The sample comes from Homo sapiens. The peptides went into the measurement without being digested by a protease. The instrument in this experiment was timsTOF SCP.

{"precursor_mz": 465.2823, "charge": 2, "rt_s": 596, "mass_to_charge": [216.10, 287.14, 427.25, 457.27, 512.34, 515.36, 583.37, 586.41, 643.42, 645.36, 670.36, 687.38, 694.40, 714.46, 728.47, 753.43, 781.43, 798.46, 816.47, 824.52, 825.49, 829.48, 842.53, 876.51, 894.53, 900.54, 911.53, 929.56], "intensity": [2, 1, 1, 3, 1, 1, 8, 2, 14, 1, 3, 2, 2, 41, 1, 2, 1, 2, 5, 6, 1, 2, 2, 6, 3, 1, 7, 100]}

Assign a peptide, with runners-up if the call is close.
SQAGARVKI
Assignment confidence: 0.99
Other candidates: none

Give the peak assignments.
b2	216.10
b3	287.14
y4	515.36
y5	586.41
y6	643.42
b7	670.36
y7	714.46
b8-NH3	781.43
b8	798.46
y8-NH3	825.49
y8	842.53
precursor	929.56

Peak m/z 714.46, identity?
The peak at m/z 714.46 belongs to y7, i.e. the last 7 residues (AGARVKI), charge 1+.

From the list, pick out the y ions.
y4, y5, y6, y7 and y8.